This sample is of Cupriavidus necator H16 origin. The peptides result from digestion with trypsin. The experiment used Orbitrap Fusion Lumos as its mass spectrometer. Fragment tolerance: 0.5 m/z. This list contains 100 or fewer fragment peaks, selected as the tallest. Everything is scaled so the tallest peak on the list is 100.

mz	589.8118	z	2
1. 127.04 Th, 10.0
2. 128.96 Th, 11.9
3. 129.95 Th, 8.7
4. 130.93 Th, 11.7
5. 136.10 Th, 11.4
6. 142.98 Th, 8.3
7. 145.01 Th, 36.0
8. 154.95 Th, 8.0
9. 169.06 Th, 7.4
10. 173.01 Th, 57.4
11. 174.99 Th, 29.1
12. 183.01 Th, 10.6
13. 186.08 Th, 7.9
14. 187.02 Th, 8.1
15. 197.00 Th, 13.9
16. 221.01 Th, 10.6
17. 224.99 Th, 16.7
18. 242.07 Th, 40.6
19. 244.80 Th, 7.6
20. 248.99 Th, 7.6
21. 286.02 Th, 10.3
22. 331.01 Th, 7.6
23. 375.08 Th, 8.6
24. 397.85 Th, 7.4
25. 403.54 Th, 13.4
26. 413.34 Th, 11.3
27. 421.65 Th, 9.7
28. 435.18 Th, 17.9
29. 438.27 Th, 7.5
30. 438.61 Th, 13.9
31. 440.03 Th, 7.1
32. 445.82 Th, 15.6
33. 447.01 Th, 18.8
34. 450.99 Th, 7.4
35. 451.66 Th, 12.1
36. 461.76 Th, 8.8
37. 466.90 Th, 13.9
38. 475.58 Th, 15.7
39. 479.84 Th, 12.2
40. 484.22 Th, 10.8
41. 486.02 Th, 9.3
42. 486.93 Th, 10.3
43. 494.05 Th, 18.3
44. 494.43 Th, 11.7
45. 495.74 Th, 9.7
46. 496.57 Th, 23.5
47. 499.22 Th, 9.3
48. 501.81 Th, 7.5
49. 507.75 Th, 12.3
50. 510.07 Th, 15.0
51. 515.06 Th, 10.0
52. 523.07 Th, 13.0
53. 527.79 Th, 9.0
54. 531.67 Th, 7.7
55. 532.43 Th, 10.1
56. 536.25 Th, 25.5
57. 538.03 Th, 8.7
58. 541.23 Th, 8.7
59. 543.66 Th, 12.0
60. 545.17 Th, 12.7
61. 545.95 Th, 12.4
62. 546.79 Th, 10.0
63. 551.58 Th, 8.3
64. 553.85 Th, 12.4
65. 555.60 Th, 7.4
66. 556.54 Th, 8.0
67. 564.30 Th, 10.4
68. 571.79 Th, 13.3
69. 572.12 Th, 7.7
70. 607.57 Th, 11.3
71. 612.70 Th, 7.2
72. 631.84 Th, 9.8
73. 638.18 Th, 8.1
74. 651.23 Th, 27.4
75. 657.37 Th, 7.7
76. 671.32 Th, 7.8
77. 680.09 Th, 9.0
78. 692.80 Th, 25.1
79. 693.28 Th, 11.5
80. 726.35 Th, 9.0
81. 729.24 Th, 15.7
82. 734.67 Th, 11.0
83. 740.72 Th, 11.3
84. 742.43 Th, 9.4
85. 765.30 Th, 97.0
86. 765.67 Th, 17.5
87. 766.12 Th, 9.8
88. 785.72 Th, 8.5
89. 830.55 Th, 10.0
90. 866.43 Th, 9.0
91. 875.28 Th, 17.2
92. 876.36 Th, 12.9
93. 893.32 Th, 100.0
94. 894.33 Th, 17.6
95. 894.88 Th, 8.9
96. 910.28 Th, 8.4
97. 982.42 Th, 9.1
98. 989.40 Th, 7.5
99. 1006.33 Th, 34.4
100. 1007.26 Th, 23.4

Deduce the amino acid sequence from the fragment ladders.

Precursor record: m/z 589.8118 | charge 2+ | neutral mass 1177.609 Da.

y ions read from the C-terminal end; the starting point is water plus a proton (19.018):
y1 174.99: +155.97 = R
y3 435.18: +260.19 = a gap that could be E + M, or F + L/I, or L/I + M(+15.99), or P + Y
y4 536.25: +101.07 = T
y5 651.23: +114.98 = D
y6 765.30: +114.07 = N
y7 893.32: +128.02 = K/Q
y8 1006.33: +113.01 = L/I
Gap from the last y ion to MH+: 172.29 = a gap that could be A + T, or D + G

Beginning at a proton (1.007), read the b ions from the N-terminus:
b2 173.01: +172.00 = a gap that could be A + T, or D + G
b3 286.02: +113.01 = L/I

These steps get as far as (172.00 Da)L(K/Q)NDT(260.19 Da)R, leaving the gaps open. Mass does not tell L from I, so L stands for either.

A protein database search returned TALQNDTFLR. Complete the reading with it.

- TA: calculated 172.085, observed 172.00
- FL: calculated 260.152, observed 260.19
Peptide mass: 1177.609 Da (calculated).

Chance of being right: 0.99
Explained peaks: 145.01 (a(2)), 154.95 (b(2)-H2O), 173.01 (b(2)), 174.99 (y(1)), 286.02 (b(3)), 435.18 (y(3)), 438.27 (y(7)-H2O++), 536.25 (y(4)), 651.23 (y(5)), 765.30 (y(6)), 893.32 (y(7)), 894.33 (y(7) isotope), 989.40 (y(8)-NH3), 1006.33 (y(8)), 1007.26 (y(8) isotope)